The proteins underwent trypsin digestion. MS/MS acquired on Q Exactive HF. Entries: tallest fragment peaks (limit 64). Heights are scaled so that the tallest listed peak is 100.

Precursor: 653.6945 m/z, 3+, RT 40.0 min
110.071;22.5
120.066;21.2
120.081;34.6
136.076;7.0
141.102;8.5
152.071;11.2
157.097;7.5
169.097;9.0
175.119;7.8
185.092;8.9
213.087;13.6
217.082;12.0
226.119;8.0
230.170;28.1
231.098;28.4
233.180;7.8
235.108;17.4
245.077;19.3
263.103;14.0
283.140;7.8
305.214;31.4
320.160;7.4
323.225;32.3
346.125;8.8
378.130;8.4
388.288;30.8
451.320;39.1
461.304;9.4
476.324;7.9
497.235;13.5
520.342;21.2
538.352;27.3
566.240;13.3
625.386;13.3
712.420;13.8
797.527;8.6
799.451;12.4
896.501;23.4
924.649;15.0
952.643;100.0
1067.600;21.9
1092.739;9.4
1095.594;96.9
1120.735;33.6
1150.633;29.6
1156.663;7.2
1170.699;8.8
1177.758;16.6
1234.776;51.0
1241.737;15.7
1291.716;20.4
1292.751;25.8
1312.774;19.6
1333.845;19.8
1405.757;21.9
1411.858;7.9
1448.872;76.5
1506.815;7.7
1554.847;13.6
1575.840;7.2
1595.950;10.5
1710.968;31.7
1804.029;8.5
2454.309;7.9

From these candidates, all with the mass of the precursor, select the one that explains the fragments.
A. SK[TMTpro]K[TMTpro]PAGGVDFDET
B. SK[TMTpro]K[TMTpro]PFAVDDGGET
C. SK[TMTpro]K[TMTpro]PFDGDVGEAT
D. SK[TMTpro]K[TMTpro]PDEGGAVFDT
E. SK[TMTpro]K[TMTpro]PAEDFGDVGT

A. Totals of matched b and y ions: 10 for A, 4 for B, 3 for C, 3 for D and 5 for E.

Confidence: 0.99
Peak labels: y1 = 120.066, imm. F = 120.081, int. PAG = 226.119, y2-H2O = 231.098, int. PAGG = 283.140, intact tag = 305.214, y3-H2O = 346.125, int. DFD = 378.130, int. PAGGVD = 497.235, b2 = 520.342, a3 = 924.649, b3 = 952.643, a5 = 1092.739, b5 = 1120.735, b6 = 1177.758, b7 = 1234.776, b8 = 1333.845, b9 = 1448.872, b10 = 1595.950, b11 = 1710.968